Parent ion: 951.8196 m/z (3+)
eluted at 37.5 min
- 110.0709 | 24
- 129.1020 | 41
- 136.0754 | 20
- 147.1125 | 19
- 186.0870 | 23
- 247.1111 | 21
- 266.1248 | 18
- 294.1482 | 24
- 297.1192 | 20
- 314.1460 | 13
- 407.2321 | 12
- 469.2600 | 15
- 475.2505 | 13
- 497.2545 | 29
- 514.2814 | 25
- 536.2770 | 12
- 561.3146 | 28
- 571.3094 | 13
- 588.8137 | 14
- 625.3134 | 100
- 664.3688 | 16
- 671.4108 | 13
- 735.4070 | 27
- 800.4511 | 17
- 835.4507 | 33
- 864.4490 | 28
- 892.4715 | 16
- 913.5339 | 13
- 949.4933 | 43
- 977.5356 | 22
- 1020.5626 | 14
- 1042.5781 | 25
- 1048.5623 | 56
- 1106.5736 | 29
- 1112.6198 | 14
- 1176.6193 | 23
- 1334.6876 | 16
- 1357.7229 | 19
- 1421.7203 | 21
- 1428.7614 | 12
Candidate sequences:
#1 VM(+15.99)IHQPLGGVQGQASDIEIEAKEIM(+15.99)K | 99%
Elemental formula: C122H205N33O41S2
Calculated mass: 2852.4412 Da
Precursor mass error: -1.5 ppm
Matched intensity: 92%
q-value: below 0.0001
Protein: ATP-dependent Clp protease proteolytic subunit (clpP, A0A2M8M9X5)
Location: 147-172
Precursor neutral mass: 2852.437 Da
Matched peaks:
  625.3134 b(5)
  1048.5623 b(10)
  949.4933 b(9)
  129.1020 y(1)-H2O
  835.4507 b(7)
  1106.5736 y(9)
  497.2545 b(4)
  864.4490 y(7)
  561.3146 b(5)-CH4SO
  735.4070 y(6)
  1042.5781 y(9)-CH4SO
  294.1482 y(2)
  110.0709 imm. H
  1176.6193 b(11)
  186.0870 int QG
  977.5356 y(8)
  247.1111 b(2)
  1421.7203 y(12)
  1357.7229 y(12)-CH4SO
  147.1125 y(1)
  266.1248 int HQ
  800.4511 y(7)-CH4SO
  664.3688 y(5)
  1334.6876 y(11)
  892.4715 b(8)
  469.2600 a(4)
  1112.6198 b(11)-CH4SO
  588.8137 b(11)^2
  1020.5626 a(10)
  671.4108 y(6)-CH4SO
  913.5339 y(8)-CH4SO
  314.1460 int QGQ
  475.2505 b(9)^2
  407.2321 y(3)
  1428.7614 y(13)-CH4SO
  536.2770 y(4)

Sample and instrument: The analysed material came from Prevotella intermedia ATCC 25611 = DSM 20706. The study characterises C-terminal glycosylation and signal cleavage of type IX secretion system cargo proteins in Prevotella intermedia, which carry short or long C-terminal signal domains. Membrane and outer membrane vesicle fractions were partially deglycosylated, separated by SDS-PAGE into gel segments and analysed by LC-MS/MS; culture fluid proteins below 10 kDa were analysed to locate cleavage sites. Sample conditions: strain: ATCC 25611; medium: brain-heart infusion and tryptic soy broth with hemin, vitamin K and cysteine; time: 24 h growth. The proteins underwent trypsin digestion. Acquired on Orbitrap Fusion Lumos.